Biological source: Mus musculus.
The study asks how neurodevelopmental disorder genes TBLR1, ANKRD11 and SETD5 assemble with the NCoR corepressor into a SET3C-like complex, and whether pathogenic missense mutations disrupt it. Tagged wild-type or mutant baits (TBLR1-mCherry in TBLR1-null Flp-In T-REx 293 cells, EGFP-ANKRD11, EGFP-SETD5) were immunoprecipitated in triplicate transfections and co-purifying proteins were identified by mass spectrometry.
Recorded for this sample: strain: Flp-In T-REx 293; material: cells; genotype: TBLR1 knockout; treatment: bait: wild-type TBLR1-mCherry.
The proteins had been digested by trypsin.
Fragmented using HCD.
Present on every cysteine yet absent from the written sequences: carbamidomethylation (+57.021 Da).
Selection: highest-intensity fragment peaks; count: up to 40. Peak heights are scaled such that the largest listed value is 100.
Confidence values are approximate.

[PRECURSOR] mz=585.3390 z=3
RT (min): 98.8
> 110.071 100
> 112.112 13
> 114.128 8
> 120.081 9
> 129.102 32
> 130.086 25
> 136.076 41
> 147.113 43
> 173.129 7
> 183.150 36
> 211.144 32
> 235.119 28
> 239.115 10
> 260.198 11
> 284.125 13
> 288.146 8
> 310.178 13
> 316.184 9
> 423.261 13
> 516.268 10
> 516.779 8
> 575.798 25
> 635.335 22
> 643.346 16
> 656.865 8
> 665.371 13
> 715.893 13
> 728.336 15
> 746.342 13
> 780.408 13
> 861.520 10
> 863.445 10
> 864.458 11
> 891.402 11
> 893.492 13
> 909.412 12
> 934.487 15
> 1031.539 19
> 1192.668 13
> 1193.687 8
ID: (+26.02)-LALTHSLVLHYGLYK (prob. 85%)
Precursor error: +1.4 ppm; Species: Mus musculus; Measured neutral mass: 1752.995 Da; Order not shown by the fragments: L1-A2, S6-V8, Y11-G12
Peaks accounted for: 147.113 = y1+ | 310.178 = y2+ | 423.261 = y3+ | 643.346 = y5+ | 780.408 = y6+ | 893.492 = y7+ | 1192.668 = y10+ | 665.371 = y11++ | 715.893 = y12++ | 211.144 = b2+ | 861.520 = b8+ | 129.102 = y1-H2O+ | 130.086 = y1-NH3+ | 316.184 = b6-H2O++ | 112.112 = a1+ | 183.150 = a2+ | 239.115 = internal TH | 110.071 = immonium H | 136.076 = immonium Y